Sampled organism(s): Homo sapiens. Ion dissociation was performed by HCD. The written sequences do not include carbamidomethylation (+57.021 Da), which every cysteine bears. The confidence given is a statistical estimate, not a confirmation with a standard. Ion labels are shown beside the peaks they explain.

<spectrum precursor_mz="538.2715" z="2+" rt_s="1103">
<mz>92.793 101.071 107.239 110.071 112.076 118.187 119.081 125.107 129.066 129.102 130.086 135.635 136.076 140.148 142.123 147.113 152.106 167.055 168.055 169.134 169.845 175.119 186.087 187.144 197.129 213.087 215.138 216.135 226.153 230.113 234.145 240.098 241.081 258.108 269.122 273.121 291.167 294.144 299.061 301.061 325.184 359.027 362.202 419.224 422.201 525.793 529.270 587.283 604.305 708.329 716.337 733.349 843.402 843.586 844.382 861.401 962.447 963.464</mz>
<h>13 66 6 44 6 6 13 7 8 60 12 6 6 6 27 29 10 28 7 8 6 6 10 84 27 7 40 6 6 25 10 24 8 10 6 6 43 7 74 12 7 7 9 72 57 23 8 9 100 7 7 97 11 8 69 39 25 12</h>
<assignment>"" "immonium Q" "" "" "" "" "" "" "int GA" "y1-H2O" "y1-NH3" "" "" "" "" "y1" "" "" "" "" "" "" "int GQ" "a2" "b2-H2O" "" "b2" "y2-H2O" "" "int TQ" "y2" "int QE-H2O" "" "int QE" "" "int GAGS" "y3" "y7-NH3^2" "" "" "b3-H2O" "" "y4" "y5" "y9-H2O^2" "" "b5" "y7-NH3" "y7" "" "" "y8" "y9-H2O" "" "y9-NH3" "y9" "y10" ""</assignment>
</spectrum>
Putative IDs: {"LTQEGQGAGSK": "very high, 99%"}
Modified residues: none
Chemical formula: C43H74N14O18
Calculated mass: 1074.5306 Da
Bonds covered: 10 of 10
Protein match: Ephrin type-A receptor 2 (EPHA2, P29317)
Taxon: Homo sapiens
Measured neutral mass: 1074.528 Da
Residues the ladder does not order: none